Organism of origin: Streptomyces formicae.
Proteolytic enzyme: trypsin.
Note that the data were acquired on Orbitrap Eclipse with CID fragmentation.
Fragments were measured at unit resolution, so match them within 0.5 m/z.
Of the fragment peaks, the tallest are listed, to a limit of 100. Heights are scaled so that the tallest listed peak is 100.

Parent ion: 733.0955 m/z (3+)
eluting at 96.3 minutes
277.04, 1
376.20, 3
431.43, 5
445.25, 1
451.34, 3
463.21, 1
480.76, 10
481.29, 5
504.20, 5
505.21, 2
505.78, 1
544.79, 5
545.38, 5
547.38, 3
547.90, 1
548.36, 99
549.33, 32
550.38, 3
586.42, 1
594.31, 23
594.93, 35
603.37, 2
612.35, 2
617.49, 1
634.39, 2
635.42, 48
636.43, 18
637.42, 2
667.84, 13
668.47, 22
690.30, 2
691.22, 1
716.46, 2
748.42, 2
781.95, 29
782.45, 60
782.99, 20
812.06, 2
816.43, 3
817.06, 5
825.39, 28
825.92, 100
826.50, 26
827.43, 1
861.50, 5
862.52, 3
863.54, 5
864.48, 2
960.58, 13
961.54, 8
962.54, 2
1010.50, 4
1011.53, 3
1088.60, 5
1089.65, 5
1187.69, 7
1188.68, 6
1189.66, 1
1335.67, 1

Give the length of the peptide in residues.
14 residues in total.

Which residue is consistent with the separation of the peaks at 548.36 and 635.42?
They sit 87.06 apart, and that matches serine (S) (residue mass 87.03).

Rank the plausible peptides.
{"(+304.21)-SDQLLVQVFEVSPK(+304.21)": "99%"}

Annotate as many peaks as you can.
451.34 → y1 +K(+304.21)
548.36 → y2 +P
635.42 → y3 +S
863.54 → y5 +EV
1010.50 → y6 +F
748.42 → b4
861.50 → b5 +L
960.58 → b6 +V
480.76 → b6(2+)
1088.60 → b7 +Q
544.79 → b7(2+)
1187.69 → b8 +V
594.31 → b8(2+)
667.84 → b9(2+) +F
825.92 → b12(2+) +EVS
816.43 → b12-H2O(2+)
781.95 → y11(2+) or b11(2+)
549.33 → y2 isotope
636.43 → y3 isotope
862.52 → b5 isotope
864.48 → y5 isotope
961.54 → b6 isotope
1011.53 → y6 isotope
1188.68 → b8 isotope

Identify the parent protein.
LysM domain-containing protein (KY5_7199c, A0A291QL12), residues 71 to 84.